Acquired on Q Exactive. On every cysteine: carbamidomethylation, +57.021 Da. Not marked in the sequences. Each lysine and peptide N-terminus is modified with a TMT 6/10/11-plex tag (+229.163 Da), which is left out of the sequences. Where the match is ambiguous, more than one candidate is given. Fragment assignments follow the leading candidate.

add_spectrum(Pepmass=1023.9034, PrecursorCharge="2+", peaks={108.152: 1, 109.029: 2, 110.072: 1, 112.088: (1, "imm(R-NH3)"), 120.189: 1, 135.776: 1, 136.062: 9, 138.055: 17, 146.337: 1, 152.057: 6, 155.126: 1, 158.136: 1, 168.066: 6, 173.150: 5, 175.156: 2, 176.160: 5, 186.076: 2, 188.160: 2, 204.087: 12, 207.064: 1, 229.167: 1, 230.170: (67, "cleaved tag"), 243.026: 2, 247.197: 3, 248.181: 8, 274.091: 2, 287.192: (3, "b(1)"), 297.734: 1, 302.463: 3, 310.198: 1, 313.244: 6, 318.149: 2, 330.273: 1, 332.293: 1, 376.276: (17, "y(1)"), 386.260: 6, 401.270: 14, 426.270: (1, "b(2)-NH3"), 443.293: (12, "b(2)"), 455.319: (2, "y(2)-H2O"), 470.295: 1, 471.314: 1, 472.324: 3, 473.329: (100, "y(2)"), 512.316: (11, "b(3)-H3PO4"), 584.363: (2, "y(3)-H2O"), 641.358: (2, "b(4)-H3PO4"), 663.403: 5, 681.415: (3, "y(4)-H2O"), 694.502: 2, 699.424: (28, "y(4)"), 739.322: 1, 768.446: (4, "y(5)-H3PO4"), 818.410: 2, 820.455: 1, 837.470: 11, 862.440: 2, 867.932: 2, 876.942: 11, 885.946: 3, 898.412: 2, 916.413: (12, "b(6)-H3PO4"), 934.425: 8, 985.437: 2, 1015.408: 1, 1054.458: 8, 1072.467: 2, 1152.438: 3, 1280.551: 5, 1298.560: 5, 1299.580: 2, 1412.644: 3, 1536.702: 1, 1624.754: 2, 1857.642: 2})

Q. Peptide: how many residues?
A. The peptide has 12 residues.

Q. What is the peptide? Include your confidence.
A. GRS[Phospho]ECDS[Phospho]S[Phospho]PEPK (confident)

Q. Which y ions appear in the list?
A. y1, y2 and y4.

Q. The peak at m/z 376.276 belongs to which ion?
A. m/z 376.276 is y(1): the last residue (K), charge 1+.